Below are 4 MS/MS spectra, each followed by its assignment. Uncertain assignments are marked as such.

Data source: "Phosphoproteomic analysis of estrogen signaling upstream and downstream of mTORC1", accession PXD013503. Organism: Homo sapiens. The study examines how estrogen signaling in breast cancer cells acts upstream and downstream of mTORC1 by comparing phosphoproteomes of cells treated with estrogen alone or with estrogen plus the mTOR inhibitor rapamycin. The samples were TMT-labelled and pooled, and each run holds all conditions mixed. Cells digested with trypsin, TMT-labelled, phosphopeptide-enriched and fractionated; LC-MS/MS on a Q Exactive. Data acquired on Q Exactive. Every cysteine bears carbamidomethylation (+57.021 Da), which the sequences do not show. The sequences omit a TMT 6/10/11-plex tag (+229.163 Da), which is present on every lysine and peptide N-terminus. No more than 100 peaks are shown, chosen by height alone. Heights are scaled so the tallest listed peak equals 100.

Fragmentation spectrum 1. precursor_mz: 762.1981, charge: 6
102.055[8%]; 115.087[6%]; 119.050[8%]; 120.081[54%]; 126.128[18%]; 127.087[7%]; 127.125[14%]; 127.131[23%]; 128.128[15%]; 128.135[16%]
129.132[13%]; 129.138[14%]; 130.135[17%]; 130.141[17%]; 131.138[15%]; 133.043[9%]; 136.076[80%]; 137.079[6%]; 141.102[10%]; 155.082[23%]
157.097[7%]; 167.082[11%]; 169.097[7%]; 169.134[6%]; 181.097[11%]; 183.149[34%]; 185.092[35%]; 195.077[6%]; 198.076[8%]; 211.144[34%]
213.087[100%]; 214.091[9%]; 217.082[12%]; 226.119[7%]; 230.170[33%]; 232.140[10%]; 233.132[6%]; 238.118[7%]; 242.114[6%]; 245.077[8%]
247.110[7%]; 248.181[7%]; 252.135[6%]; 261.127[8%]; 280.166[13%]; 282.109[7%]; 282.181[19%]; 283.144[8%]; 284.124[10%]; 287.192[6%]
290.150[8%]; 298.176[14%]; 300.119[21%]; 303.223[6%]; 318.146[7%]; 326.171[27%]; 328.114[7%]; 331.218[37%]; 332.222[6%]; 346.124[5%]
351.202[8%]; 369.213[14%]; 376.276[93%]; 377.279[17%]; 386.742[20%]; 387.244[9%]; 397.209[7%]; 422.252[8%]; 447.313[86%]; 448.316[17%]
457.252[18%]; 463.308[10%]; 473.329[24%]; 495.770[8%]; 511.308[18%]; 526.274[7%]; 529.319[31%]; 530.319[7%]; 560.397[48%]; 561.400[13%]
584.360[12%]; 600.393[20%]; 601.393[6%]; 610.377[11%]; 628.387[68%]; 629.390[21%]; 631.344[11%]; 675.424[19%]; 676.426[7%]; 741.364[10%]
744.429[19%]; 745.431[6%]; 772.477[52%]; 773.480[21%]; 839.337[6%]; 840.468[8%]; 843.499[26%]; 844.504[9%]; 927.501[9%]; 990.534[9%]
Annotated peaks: none
Sequence: unknown

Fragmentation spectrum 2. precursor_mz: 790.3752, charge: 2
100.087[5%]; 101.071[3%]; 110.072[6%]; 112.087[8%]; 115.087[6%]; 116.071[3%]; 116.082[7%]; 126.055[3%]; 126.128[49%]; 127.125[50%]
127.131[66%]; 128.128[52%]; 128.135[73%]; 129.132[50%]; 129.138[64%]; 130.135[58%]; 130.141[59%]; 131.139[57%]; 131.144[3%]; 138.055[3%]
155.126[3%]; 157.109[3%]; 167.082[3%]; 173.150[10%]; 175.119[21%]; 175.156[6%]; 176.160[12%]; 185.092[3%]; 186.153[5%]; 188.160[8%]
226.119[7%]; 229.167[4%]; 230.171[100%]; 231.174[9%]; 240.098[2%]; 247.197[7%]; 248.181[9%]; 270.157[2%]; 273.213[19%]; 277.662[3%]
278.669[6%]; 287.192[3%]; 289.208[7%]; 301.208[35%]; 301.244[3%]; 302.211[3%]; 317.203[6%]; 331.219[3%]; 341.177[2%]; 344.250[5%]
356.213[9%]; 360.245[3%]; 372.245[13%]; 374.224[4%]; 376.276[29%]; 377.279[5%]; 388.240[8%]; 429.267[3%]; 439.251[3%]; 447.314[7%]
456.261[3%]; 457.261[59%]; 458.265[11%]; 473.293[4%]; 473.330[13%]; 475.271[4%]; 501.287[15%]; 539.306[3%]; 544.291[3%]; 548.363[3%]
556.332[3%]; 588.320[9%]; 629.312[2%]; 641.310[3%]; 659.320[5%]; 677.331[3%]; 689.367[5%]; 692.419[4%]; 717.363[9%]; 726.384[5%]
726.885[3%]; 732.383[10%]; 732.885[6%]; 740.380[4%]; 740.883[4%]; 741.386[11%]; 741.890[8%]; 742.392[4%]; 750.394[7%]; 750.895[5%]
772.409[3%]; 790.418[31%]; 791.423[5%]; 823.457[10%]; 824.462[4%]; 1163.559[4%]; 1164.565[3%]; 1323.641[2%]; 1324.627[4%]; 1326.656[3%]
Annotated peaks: tag reporter 126.128, tag reporter 127.125, tag reporter 127.131, tag reporter 128.128, tag reporter 128.135, tag reporter 129.132, tag reporter 129.138, tag reporter 130.135, tag reporter 130.141, tag reporter 131.139, tag reporter 131.144, tag ion 230.171, tag ion M+1 231.174, a(1) 273.213, b(1) 301.208, b(1) M+1 302.211, a(2) 360.245, y(1) 376.276, y(1) M+1 377.279, b(2) 388.240, y(2) 447.314, b(3)-H2O 457.261, b(3)-H2O M+1 458.265, b(3) 475.271, b(4)-H3PO4 544.291, y(3) 548.363, b(5)-H3PO4 659.320, y(5) 692.419, p-H3PO4++ 741.386, p-H3PO4++ M+1 741.890, p-H3PO4++ M+2 742.392, y(6) 823.457, y(6) M+1 824.462
Sequence: ASSS(ph)DMGSTAK - 0.85; ASS(ph)SDMGSTAK - 0.10
The site of the modification is ambiguous.
Explained intensity: 70% | Cleavages seen: 8 of 10 | Residues whose order the peaks leave open: S4-D5, G7-S8

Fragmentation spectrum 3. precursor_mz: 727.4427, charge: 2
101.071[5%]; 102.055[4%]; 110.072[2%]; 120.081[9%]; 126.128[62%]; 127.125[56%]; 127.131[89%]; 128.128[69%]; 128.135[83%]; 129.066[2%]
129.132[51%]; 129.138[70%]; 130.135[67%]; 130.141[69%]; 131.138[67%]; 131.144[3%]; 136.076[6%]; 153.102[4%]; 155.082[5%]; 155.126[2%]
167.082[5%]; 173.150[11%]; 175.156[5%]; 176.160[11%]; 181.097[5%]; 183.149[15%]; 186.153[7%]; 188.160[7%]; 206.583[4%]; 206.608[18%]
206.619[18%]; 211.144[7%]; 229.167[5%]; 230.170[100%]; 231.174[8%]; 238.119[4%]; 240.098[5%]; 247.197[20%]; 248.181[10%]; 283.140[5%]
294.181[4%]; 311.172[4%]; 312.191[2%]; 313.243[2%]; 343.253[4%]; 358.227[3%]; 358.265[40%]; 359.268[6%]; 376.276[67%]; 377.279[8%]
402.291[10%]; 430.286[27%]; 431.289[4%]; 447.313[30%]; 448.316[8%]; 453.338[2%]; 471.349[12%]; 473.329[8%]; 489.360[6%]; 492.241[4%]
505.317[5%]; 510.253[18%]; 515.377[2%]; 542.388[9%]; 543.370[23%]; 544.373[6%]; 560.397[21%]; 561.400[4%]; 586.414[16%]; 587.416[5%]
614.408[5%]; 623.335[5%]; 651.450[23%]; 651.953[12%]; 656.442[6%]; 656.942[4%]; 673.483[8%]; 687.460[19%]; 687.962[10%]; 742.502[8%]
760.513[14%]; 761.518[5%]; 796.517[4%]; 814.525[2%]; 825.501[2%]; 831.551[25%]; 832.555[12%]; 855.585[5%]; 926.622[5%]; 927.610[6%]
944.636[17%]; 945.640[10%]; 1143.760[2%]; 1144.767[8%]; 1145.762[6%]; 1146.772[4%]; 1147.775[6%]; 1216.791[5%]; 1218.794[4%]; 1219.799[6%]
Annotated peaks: tag reporter 126.128, tag reporter 127.125, tag reporter 127.131, tag reporter 128.128, tag reporter 128.135, tag reporter 129.132, tag reporter 129.138, tag reporter 130.135, tag reporter 130.141, tag reporter 131.138, tag reporter 131.144, tag ion 230.170, tag ion M+1 231.174, y(1)-H2O 358.265, y(1)-H2O M+1 359.268, y(1) 376.276, y(1) M+1 377.279, a(2) 402.291, b(2) 430.286, b(2) M+1 431.289, y(2) 447.313, y(2) M+1 448.316, a(3) 515.377, y(3)-H2O 542.388, b(3) 543.370, b(3) M+1 544.373, y(3) 560.397, y(3) M+1 561.400, b(6)-H3PO4 796.517, y(7)-H3PO4 926.622
Sequence: TVILT(ph)GIAK - 0.55; T(ph)VILTGIAK - 0.40
The site of the modification is ambiguous.

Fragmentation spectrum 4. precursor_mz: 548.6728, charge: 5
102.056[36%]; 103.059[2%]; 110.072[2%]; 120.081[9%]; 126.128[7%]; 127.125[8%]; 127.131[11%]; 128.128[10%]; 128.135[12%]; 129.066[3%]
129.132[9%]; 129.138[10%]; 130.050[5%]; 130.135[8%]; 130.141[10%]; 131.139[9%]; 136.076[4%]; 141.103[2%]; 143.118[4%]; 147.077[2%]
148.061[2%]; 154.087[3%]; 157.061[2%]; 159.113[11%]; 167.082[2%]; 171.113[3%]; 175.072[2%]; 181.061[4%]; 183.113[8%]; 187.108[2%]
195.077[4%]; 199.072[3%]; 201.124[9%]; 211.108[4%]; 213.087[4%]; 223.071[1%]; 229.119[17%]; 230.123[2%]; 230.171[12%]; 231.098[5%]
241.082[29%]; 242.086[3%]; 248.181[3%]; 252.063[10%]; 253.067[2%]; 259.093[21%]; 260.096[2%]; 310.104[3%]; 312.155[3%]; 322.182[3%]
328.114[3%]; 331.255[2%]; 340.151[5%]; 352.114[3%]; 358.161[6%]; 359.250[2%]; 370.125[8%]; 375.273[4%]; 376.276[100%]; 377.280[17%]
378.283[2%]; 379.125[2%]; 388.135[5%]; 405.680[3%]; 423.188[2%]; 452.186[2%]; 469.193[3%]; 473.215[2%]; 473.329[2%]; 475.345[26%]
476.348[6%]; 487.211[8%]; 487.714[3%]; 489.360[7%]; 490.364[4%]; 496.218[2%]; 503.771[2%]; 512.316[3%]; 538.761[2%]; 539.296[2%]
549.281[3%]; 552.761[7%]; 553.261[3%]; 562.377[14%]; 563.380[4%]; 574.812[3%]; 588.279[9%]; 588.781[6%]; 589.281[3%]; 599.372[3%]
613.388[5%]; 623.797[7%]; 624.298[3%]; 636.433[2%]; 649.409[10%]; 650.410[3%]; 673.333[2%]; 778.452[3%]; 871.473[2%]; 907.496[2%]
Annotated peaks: none
Sequence: no reliable match